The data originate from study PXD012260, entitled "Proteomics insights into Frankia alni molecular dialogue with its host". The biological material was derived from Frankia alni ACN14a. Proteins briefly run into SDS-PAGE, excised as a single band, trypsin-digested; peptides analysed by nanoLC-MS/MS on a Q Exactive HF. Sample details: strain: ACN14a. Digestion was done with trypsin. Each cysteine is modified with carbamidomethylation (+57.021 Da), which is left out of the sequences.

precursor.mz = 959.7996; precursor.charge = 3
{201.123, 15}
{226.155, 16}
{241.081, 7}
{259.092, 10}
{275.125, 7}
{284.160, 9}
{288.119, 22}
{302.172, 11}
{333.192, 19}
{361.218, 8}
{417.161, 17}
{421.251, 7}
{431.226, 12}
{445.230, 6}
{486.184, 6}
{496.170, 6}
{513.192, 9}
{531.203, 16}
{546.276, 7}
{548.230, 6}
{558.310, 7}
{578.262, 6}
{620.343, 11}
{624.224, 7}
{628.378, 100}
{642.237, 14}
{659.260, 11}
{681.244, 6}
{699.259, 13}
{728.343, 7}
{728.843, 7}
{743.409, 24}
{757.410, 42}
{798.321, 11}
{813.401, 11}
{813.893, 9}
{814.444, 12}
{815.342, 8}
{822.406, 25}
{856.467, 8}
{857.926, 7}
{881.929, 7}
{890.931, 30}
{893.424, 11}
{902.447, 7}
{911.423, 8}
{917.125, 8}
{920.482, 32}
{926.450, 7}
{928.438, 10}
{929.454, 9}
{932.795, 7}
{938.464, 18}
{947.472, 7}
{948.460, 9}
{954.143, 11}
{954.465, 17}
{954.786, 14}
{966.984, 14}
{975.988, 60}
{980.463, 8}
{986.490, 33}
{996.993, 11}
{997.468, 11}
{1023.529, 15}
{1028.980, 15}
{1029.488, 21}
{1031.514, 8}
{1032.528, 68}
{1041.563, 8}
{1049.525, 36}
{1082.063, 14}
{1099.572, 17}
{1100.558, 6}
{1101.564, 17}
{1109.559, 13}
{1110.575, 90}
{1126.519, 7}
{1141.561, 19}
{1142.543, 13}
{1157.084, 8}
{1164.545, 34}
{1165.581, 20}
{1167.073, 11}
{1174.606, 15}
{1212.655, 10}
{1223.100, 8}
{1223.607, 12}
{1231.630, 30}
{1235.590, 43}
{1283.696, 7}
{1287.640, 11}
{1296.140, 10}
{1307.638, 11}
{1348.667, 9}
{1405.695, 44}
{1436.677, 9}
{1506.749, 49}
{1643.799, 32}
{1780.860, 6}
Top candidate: TVTFM(+15.99)PKPLFEDNGSGM(+15.99)HVHSSLWK, very likely
PTMs: oxidation on M5 and oxidation on M17; Elemental formula: C129H193N33O38S2; Calculated mass: 2876.3626 Da; Error: +5.0 ppm; Intensity explained: 20%; Source protein: Glutamine synthetase (glnA, Q0RFE4); Precursor neutral mass: 2876.377 Da
Peak assignments:
ion	m/z
b2	201.123
b3-H2O	284.160
b3	302.172
y2	333.192
b4-H2O	431.226
b5-H2O	578.262
y5	620.343
y13++	728.343
y13++ 13C	728.843
y6	757.410
y7	856.467
precursor-CH4SO+++	938.464
y17-CH4SO++	948.460
y17++	980.463
y18++	1028.980
y18++ 13C	1029.488
y20-CH4SO++	1109.559
y20++	1141.561
b21-NH3++	1164.545
b12-NH3	1405.695
Another precursor seems to contribute: TGEENQGVIGLHHTGLADEYEPGLSVR, charge 3, m/z 960.14; its peaks: b3 288.119, y3 361.218, b4 417.161, b5 531.203, y6 628.378, b6 659.260, y8 920.482, b9 928.438, y9 1049.525, y11 1235.590, y14 1506.749, y15 1643.799, y16 1780.860